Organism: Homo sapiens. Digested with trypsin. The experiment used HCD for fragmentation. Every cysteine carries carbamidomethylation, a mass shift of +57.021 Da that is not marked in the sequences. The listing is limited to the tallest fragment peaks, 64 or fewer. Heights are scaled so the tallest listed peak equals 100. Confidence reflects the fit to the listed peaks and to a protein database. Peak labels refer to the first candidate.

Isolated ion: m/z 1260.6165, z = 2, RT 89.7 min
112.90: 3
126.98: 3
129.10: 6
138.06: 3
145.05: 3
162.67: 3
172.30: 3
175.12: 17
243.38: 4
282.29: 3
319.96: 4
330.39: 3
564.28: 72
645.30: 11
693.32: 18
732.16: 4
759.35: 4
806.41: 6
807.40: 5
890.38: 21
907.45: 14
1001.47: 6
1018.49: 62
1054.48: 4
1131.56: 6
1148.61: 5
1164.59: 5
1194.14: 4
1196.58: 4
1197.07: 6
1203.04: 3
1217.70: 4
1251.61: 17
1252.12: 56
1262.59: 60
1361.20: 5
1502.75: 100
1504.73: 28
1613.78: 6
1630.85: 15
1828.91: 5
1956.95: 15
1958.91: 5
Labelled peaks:
ion	m/z
y(1)	175.12
y(4)	564.28
b(5)	645.30
y(5)	693.32
b(6)	759.35
y(6)	806.41
b(13)^2+	807.40
b(7)	890.38
y(7)	907.45
b(8)-17	1001.47
b(8)	1018.49
y(9)-17	1131.56
y(9)	1148.61
y(19)^2+	1196.58
parent-18^2+	1251.61
parent-17^2+	1252.12
y(12)	1502.75
b(13)	1613.78
y(13)	1630.85
b(16)	1956.95
Potential peptides:
- KMQQENMKPQEQLTLEPYER (confident)
Modified residues: none
Molecular formula: C107H174N30O36S2
Theoretical neutral mass: 2519.2148 Da
Explained intensity: 73%
Source protein: rRNA 2'-O-methyltransferase fibrillarin (FBL, P22087)
Position in protein: 285-304
Organism: Homo sapiens
Residues the ladder does not order: M2-E5, P9-E11, Q12-L13, P17-E19